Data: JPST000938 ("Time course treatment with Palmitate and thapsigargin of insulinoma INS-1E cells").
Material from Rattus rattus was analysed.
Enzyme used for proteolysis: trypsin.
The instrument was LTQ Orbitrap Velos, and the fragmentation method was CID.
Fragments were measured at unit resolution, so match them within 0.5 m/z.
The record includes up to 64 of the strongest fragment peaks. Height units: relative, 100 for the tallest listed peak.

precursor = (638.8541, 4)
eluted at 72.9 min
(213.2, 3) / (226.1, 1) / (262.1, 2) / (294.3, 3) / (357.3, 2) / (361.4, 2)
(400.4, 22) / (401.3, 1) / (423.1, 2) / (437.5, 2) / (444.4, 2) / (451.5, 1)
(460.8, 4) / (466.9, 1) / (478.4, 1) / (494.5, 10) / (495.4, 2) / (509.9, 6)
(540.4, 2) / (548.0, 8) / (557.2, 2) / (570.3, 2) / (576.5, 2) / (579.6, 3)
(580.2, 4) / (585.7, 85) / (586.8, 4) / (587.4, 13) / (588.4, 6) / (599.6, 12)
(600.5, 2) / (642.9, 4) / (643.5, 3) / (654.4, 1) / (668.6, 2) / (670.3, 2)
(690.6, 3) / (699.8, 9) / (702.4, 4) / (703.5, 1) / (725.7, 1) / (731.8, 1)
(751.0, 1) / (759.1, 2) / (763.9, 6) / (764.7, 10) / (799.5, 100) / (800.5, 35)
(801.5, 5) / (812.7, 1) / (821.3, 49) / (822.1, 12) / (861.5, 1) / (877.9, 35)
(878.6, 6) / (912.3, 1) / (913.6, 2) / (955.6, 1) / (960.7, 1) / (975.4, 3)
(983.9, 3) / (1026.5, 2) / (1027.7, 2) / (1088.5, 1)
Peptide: [+304.2054]-RLEGLNPLSLENLPDPEVSR
Certainty: 99%
PTMs: an iTRAQ 8-plex tag on the N-terminus; Molecular formula: C104[13C]7H186N31[15N]O36; Calculated monoisotopic mass: 2551.3913 Da; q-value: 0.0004; Protein match: Coiled-coil domain-containing protein 86 (Ccdc86, Q5XIB5); Residues: 10-29; Measured neutral mass: 2551.387 Da; Stretches of unproven order: R1-L5, P7-L8, P16-E17, S19-R20
Explained peaks:
262.1: y2
361.4: y3
587.4: y5
294.3: y5^2
702.4: y6
799.5: y7
400.4: y7^2
1026.5: y9
437.5: b5^2
494.5: b6^2
599.6: b8^2
642.9: b9^2
699.8: b10^2
763.9: b11^2
821.3: b12^2
877.9: b13^2
983.9: b15^2
690.6: b10-18^2
588.4: y5 13C
800.5: y7 13C
1027.7: y9 13C